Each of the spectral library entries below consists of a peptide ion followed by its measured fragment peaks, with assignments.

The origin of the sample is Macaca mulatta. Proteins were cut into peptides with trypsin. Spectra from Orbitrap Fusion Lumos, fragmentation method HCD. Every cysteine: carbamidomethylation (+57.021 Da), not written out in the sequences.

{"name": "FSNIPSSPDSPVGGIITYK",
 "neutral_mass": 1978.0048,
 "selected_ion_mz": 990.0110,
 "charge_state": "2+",
 "peaks": [[162.720,3],[178.208,45],[178.227,10],[183.113,5],[200.139,8],[235.108,5,"b2"],[235.940,4],[254.113,7],[260.212,5],[299.272,5],[310.178,6,"y2"],[331.142,23,"b3-H2O"],[349.152,49,"b3"],[411.227,6,"y3"],[417.216,10],[434.242,23,"a4"],[462.236,14,"b4"],[524.309,9,"y4"],[751.441,16,"y7"],[759.402,10,"y15^2"],[759.897,12,"y15^2 M+1"],[836.459,5],[947.554,20,"y9"],[994.490,5],[1028.087,7],[1034.594,20,"y10"],[1107.564,7],[1246.670,30,"y12"],[1333.712,16,"y13"],[1420.722,10,"y14"],[1499.799,7,"y15-H2O"],[1517.784,100,"y15"]]}
Confidence: 99%